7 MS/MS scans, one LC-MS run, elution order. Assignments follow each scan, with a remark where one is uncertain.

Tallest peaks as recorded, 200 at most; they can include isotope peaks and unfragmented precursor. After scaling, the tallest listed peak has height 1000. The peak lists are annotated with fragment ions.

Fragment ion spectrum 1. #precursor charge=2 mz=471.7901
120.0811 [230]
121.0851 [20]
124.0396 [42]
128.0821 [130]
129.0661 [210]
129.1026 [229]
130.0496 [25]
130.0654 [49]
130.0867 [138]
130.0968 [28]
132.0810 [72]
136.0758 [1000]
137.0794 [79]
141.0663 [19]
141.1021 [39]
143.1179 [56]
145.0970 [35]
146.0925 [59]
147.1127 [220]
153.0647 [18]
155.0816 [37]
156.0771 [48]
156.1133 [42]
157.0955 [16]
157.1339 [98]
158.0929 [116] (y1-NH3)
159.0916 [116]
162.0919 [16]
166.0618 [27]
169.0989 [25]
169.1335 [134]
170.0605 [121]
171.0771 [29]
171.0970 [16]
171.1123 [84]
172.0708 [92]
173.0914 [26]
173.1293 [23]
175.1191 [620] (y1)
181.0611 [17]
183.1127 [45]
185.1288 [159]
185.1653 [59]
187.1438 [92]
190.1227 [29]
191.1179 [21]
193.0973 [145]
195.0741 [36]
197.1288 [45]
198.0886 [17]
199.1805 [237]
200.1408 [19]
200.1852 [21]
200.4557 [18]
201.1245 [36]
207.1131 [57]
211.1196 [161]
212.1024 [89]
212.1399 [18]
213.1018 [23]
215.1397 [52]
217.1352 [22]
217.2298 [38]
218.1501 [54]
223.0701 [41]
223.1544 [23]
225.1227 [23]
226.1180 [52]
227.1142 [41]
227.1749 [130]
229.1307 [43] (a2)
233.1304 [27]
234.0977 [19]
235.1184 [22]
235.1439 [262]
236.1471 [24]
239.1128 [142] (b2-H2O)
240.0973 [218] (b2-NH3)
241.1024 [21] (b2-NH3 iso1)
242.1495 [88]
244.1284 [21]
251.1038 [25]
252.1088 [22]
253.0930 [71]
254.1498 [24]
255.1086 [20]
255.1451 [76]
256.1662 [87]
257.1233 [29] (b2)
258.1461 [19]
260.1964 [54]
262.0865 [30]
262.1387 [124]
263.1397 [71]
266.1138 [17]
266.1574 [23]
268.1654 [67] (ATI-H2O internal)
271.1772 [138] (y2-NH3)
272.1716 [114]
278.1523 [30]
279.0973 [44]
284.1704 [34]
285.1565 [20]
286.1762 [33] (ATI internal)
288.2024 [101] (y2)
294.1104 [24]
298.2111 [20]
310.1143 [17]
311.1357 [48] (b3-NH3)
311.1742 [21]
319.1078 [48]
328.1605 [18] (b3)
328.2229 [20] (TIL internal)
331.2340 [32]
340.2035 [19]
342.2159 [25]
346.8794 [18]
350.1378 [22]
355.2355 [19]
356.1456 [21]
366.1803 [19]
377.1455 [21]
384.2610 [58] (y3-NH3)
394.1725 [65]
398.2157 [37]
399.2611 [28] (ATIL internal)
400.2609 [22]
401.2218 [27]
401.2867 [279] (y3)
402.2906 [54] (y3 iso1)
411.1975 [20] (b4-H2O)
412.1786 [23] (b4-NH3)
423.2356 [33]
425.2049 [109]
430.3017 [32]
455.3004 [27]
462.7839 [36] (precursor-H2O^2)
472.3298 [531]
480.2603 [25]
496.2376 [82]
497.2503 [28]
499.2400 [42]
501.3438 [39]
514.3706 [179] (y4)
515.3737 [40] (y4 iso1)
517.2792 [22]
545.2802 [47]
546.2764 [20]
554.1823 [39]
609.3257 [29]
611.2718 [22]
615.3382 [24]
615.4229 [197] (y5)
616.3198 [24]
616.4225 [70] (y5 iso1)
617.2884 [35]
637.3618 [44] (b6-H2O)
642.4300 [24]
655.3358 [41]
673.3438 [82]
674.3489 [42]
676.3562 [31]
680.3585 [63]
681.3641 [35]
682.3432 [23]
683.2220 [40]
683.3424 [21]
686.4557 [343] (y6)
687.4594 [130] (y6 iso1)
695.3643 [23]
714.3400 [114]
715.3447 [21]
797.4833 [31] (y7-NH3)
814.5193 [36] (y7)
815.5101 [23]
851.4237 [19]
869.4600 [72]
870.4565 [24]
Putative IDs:
1. QQATILIR (prob. 99%)
Mods: none; Monoisotopic mass: 941.5658 Da; Error: -0.2 ppm; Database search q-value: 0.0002; Protein's organism: Proteus mirabilis
Probably co-isolated: IIGGGM[+15.9949]PVGAFGGHK/3 at m/z 471.92, with y1 = 147.1127, b2 = 227.1749, y2 = 284.1704, y4 = 398.2157, y5 = 545.2802, y6 = 616.3198, y7 = 673.3438, b10 = 869.4600

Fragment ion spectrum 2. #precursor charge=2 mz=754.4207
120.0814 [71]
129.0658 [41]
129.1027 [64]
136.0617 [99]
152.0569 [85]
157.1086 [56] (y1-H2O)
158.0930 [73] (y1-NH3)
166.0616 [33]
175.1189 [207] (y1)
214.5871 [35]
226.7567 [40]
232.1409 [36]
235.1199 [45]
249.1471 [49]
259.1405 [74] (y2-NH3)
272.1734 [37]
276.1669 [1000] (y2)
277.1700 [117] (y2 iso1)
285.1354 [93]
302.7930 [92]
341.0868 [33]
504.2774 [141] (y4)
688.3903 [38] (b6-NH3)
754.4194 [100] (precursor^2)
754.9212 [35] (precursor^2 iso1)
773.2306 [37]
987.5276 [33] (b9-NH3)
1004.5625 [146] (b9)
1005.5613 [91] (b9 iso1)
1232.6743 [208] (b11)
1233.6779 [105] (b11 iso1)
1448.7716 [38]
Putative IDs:
1. RHQIVAIADIDTR (prob. 90%)
Mods: none; Monoisotopic mass: 1506.8267 Da; Error: +0.1 ppm; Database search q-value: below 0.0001; Protein's organism: Proteus mirabilis

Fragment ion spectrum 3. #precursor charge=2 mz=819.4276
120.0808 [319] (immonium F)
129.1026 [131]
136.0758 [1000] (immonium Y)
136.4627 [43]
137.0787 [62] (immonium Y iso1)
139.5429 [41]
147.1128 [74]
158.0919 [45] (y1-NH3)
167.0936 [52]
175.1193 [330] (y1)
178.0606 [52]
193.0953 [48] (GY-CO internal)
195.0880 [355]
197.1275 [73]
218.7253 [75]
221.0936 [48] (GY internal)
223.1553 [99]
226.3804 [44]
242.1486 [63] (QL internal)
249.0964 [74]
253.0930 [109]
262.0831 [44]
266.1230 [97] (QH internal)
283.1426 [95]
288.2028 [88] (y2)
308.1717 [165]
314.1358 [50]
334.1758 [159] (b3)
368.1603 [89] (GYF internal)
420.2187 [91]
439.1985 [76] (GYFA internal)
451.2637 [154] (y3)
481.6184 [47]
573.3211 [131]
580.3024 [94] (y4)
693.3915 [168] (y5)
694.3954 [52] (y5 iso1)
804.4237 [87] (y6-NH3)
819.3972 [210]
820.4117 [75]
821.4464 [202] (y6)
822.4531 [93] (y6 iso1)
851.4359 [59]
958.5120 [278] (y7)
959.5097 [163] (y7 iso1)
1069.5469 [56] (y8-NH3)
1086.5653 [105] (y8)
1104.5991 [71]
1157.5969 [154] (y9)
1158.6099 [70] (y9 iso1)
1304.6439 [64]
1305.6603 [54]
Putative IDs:
1. LGYFAQHQLEYLR (prob. 99%)
Mods: none; Monoisotopic mass: 1636.8362 Da; Error: +2.7 ppm; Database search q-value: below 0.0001; Protein's organism: Proteus mirabilis

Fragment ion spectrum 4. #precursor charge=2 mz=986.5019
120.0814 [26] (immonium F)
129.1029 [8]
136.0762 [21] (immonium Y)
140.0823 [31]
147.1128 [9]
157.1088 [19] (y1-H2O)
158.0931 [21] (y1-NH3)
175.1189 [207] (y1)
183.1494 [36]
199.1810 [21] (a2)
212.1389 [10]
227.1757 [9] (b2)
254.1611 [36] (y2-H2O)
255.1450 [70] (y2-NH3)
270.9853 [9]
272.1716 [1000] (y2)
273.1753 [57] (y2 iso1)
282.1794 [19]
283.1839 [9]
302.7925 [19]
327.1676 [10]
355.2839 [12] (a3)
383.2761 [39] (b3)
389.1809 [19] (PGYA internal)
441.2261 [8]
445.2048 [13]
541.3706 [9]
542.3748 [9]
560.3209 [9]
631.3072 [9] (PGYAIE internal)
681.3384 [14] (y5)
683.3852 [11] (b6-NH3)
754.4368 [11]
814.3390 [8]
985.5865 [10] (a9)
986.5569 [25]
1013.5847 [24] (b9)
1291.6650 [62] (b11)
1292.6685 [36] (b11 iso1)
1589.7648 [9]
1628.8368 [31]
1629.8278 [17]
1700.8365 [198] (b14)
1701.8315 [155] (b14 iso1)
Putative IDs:
1. IIRPGYAIEYDFFDPR (prob. 90%)
Mods: none; Monoisotopic mass: 1970.9890 Da; Error: +0.1 ppm; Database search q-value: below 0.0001; Protein's organism: Proteus mirabilis

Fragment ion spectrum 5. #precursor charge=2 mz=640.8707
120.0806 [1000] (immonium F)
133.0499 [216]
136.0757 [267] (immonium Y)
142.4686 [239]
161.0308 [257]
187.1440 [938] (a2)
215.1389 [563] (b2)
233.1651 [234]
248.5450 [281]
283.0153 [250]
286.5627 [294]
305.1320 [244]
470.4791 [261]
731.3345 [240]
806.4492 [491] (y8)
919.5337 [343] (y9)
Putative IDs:
1. TLFLGYAVAGLR (prob. 90%)
Mods: none; Monoisotopic mass: 1279.7289 Da; Error: -1.6 ppm; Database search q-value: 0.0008; Protein's organism: Proteus mirabilis

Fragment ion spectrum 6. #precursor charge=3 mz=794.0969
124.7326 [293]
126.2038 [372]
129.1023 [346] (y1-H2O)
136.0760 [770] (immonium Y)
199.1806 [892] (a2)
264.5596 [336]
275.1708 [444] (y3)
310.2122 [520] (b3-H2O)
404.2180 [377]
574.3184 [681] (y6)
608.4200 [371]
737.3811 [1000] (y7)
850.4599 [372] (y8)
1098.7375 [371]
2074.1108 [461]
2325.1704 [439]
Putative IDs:
1. LLTIYQNISQLNEIYGIEGAK (prob. 90%)
Mods: none; Monoisotopic mass: 2379.2686 Da; Error: +0.1 ppm; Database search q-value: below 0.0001; Protein's organism: Proteus mirabilis

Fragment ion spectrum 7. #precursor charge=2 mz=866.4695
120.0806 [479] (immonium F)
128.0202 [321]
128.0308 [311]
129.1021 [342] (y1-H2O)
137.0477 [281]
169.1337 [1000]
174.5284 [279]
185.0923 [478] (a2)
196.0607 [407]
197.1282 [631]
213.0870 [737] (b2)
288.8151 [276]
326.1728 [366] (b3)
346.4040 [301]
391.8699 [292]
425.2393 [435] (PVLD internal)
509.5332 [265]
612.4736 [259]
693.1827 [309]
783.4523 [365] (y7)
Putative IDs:
1. DPIPVLDQATLFAFGK (prob. 60%)

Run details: The study covers Candida albicans and Proteus mirabilis HI4320. Protein cleavage by trypsin. The measurements were made on Q Exactive HF.